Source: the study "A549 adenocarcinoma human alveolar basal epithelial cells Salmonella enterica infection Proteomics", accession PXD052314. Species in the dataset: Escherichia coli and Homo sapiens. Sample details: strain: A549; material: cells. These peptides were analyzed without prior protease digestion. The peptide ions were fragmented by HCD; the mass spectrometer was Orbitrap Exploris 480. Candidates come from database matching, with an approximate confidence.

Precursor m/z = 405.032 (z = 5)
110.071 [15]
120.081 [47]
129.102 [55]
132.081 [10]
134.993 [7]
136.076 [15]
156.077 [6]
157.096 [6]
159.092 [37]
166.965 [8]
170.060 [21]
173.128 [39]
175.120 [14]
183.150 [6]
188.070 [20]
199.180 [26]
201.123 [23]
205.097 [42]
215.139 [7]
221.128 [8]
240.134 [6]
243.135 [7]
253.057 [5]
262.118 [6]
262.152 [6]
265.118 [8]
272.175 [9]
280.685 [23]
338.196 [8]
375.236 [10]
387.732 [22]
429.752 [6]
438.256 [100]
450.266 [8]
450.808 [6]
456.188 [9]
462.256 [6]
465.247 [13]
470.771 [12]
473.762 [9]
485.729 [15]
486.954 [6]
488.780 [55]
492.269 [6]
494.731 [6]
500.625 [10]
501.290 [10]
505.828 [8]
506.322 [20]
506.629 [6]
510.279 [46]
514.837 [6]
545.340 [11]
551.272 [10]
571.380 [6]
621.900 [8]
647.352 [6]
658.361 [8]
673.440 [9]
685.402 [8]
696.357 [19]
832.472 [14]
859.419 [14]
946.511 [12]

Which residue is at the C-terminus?
R, arginine.

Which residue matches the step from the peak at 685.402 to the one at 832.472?
The separation is 147.070, consistent with phenylalanine (F) at residue mass 147.068.

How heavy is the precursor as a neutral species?
Result 2020.124 Da; calc: (m/z − 1.00728) × 5.

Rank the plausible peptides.
WLKGVTFNVTTVDTKRR (prob. 0.99)

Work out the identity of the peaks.
m/z 175.12: y1+ +R
m/z 280.69: y4++ +TKR
m/z 338.20: y5++ +D
m/z 387.73: y6++ +V
m/z 438.26: y7++ +T
m/z 488.78: y8++ +T
m/z 685.40: b6+
m/z 832.47: b7+ +F
m/z 946.51: b8+ +N
m/z 473.76: b8++
m/z 658.36: y5-NH3+
m/z 465.25: b8-NH3++
m/z 272.18: a2+
m/z 120.08: immonium F
m/z 159.09: immonium W

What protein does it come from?
Chloride intracellular channel protein 1 (CLIC1, O00299, Homo sapiens), residues 35 to 51.